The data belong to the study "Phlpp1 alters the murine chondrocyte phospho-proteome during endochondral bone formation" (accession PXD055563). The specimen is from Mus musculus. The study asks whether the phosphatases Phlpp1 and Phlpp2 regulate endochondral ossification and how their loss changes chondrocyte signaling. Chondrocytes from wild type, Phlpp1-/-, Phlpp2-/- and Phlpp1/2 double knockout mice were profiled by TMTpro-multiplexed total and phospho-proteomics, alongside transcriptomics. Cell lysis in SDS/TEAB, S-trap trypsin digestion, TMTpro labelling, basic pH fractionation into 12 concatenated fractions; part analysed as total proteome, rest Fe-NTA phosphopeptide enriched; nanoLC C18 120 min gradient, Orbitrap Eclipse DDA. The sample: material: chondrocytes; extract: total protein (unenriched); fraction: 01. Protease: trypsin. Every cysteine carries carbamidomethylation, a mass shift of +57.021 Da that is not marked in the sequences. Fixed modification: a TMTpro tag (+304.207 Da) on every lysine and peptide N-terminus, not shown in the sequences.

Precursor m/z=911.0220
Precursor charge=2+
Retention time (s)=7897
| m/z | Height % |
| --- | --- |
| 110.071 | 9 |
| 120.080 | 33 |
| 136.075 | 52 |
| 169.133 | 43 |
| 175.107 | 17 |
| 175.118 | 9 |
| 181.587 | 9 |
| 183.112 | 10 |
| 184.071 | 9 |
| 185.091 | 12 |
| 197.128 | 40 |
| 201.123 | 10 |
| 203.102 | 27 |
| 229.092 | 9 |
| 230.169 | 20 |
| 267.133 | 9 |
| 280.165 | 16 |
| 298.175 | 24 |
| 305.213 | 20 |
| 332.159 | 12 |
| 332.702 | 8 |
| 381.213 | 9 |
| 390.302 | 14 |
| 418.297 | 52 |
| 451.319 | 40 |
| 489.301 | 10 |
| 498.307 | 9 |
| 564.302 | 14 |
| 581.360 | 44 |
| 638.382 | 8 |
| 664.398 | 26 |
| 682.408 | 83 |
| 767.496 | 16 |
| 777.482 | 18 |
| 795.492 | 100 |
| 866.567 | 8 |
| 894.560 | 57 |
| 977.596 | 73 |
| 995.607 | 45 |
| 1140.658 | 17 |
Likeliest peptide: LYTLVTYVPVTTF, probability 0.99
Modified residues: only the fixed ones
Chemical formula: C83[13C]7H138N14[15N]2O23
Cleavage: one end was not made by the enzyme
Assigned peaks:
- immonium F, 120.08
- immonium Y, 136.08
- internal-VP-CO, 169.13
- internal-TT-CO, 175.11
- internal-VT-H2O, 183.11
- internal-TT-H2O, 185.09
- internal-VP, 197.13
- internal-VT, 201.12
- internal-TT, 203.10
- y2+, 267.13
- internal-PVT-H2O, 280.17
- internal-PVT, 298.18
- intact tag, 305.21
- a1+, 390.30
- b1+, 418.30
- y5+, 564.30
- b2+, 581.36
- b3-H2O+, 664.40
- b3+, 682.41
- a4+, 767.50
- b4-H2O+, 777.48
- b4+, 795.49
- a5+, 866.57
- b5+, 894.56
- b6-H2O+, 977.60
- b6+, 995.61
- b7-H2O+, 1140.66